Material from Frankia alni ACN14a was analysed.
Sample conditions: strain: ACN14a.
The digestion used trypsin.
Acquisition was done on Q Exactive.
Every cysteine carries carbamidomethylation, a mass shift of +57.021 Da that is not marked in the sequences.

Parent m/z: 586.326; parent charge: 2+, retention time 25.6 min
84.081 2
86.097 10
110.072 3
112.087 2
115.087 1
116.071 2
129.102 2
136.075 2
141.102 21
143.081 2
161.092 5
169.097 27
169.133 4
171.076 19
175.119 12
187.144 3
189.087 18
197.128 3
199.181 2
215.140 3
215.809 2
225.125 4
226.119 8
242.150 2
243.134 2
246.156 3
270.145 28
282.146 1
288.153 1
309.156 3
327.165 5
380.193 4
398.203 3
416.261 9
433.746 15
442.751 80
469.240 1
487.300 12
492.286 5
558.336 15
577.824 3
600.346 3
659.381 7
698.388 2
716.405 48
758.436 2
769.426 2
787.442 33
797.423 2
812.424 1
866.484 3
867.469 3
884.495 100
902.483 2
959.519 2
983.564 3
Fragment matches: 175.12 [y1+ +R]; 246.16 [y2+ +A]; 416.26 [y4+ +GI]; 487.30 [y5+ +A]; 558.34 [y6+ +A]; 659.38 [y7+ +T]; 716.41 [y8+ +G]; 787.44 [y9+ +A]; 884.50 [y10+ +P]; 442.75 [y10++]; 983.56 [y11+ +V]; 492.29 [y11++]; 189.09 [b2+ +ST]; 288.15 [b3+ +V]; 698.39 [y8-H2O+]; 769.43 [y9-H2O+]; 866.48 [y10-H2O+]; 867.47 [y10-NH3+]; 433.75 [y10-H2O++]; 171.08 [b2-H2O+]; 270.15 [b3-H2O+]; 161.09 [a2+]; 115.09 [AA-CO internal]; 141.10 [PA-CO internal]; 143.08 [AA internal]; 169.10 [PA internal]; 169.13 [VP-CO internal]; 197.13 [VP internal]; 226.12 [PAG internal]; 242.15 [AGI internal]; 327.17 [PAGT internal]; 398.20 [PAGTA internal]; 469.24 [PAGTAA internal]; 86.10 [imm(L/I)]; 112.09 [imm(R-NH3)]
Proposed peptide: STVPAGTAAGIAR
Est. probability: 99%
Mods: none
Formula: C49H86N16O17
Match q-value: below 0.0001
Protein: UDP-glucose 6-dehydrogenase (udgA, Q0RDT9)
Protein's organism: Frankia alni
Order not fixed by the main ion series: S1-T2, G10-I11